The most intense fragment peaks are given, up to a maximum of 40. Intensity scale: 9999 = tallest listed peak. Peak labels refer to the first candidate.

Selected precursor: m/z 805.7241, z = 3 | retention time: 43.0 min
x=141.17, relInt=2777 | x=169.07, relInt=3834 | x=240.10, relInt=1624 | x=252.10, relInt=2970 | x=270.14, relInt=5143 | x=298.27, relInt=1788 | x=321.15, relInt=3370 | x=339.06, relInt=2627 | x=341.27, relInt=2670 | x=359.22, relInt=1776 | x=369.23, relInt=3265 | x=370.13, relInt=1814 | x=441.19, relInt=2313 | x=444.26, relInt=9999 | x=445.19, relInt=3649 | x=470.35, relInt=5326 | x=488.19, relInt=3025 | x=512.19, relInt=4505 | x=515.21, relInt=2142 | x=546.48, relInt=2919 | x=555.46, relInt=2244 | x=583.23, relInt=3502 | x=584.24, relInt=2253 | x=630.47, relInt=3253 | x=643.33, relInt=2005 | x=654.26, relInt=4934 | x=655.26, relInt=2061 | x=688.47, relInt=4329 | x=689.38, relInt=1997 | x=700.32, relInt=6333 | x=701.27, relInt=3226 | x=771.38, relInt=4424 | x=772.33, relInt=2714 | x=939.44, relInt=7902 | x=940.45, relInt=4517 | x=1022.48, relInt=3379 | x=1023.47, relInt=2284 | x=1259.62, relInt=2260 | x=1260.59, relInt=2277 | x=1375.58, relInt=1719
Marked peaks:
  270.14 b3-H2O
  359.22 a4
  369.23 b4-H2O
  444.26 y4
  445.19 y4 iso1
  470.35 y11++
  515.21 y5
  555.46 y13-H3PO4++
  643.33 y7
  688.47 y15++
  700.32 y8
  701.27 y8 iso1
  771.38 y9
  772.33 y9 iso1
  939.44 y11
  940.45 y11 iso1
  1022.48 y12-H3PO4 or b13-H2O
  1260.59 y14-H2O
  1375.58 y15
Best candidate: LSSVPSGGAAAAAPAST(+79.97)PAAGGAAPAEK (confidence 0.80); else LSSVPSGGAAAAAPAS(+79.97)TPAAGGAAPAEK (confidence 0.05)
The peaks do not settle the modification site.

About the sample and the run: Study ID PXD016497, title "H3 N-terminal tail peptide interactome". The sample was taken from Xenopus laevis. The sample: material: egg extract; extract: biotinylated H3.3 N-terminal tail peptide pull-down, streptavidin beads. Enzyme: trypsin. These are HCD spectra acquired on Orbitrap Fusion. Low-resolution MS/MS; allow 0.5 m/z on fragment masses.